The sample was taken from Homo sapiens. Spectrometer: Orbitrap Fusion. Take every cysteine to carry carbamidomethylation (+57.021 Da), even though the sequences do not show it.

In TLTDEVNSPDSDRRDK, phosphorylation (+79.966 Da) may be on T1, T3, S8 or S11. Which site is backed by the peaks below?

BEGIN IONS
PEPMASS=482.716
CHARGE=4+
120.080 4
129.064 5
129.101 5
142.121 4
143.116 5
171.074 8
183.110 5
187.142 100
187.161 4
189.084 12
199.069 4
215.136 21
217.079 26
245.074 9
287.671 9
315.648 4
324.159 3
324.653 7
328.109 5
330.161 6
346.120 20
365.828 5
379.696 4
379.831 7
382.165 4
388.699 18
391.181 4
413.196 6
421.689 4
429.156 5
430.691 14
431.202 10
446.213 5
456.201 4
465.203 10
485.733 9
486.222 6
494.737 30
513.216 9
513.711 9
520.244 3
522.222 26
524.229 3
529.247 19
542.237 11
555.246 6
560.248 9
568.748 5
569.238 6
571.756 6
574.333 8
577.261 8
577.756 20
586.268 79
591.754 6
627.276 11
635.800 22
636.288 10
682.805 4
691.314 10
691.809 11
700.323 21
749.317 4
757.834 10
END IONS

Modification site S8, peptide TLTDEVNS[+79.9663]PDSDRRDK. Take y8+++ at 330.161, y6++ at 388.699 and y8++ at 494.737: this evidence fits S8 and not S11. The ions b5 at 560.248 and y12++ at 749.317 fit S8 and not T3. The signal assigned to b2 at 215.136, b5 at 560.248 and y12++ at 749.317 is compatible with S8 and not with T1.

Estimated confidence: firm
Interpreted peaks:
129.101: y1-H2O
187.142: a2
189.084: int. TD-CO
199.069: int. TD-H2O
215.136: b2
217.079: int. TD
245.074: int. DE
287.671: y4++
328.109: int. TDE-H2O
330.161: y8+++
346.120: int. TDE
379.696: y6-H2O++
388.699: y6++
413.196: b4-H2O
446.213: y7++
485.733: y8-H2O++
486.222: y8-NH3++
494.737: y8++
529.247: y9-H3PO4++
542.237: b5-H2O
560.248: b5
574.333: y4
586.268: y10-H3PO4++
635.800: y11-H3PO4++
700.323: y12-H3PO4++
749.317: y12++
757.834: y13-H3PO4++